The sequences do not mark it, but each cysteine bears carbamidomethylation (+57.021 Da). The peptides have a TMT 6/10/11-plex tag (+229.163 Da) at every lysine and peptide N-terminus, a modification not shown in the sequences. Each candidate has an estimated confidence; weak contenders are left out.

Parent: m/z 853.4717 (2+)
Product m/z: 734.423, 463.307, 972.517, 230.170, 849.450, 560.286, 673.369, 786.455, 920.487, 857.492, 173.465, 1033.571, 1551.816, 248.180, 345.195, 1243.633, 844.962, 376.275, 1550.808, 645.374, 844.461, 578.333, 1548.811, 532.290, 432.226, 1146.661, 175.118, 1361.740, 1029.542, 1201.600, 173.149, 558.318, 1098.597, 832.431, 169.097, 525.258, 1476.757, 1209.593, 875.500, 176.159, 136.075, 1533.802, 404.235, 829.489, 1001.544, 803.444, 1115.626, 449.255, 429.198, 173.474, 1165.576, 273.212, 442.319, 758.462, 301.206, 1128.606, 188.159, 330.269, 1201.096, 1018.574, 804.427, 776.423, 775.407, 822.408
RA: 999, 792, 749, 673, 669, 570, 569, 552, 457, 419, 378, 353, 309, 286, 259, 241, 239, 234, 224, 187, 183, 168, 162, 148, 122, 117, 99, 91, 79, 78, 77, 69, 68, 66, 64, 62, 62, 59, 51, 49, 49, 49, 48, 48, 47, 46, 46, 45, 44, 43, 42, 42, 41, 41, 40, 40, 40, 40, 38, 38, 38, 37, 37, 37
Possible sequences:
1. DSQILAN[Deamidated]GVDSK: 0.99
Modifications: deamidation on N7
Formula: C67[13C]8H126N16[15N]2O26
Theoretical neutral mass: 1704.9300 Da
Precursor mass error: -0.7 ppm
Backbone bonds with an ion: 11 of 11
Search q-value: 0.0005
Protein's organism: Chaetomium thermophilum
Residues whose order the peaks leave open: none
Fragment annotation: 734.423 (y5) | 463.307 (y2) | 972.517 (b7) | 230.170 (tag ion) | 849.450 (y6) | 560.286 (b3) | 673.369 (b4) | 786.455 (b5) | 920.487 (y7) | 857.492 (b6) | 1033.571 (y8) | 345.195 (b1) | 1243.633 (b10) | 844.962 (precursor-NH3^2) | 376.275 (y1) | 645.374 (a4) | 844.461 (precursor-H2O^2) | 578.333 (y3) | 532.290 (a3) | 432.226 (b2) | 1146.661 (y9) | 1361.740 (y11) | 1029.542 (b8) | 404.235 (a2) | 1001.544 (a8) | 758.462 (a5) | 1128.606 (b9)

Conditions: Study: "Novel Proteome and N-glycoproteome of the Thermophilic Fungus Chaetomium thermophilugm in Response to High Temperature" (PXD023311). The material is from Thermochaetoides thermophila. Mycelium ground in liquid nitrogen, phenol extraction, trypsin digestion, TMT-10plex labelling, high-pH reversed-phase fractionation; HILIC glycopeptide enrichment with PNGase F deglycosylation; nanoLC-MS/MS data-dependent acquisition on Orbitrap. Recorded for this sample: strain: CGMCC 3.17990; material: mycelium; medium: CCM medium; time: 3 days growth; temperature: 30, 50 and 55 °C mixed in one TMT set; fraction: 5. Peptides were produced with trypsin as the protease. Which instrument and fragmentation? Q Exactive Plus and HCD.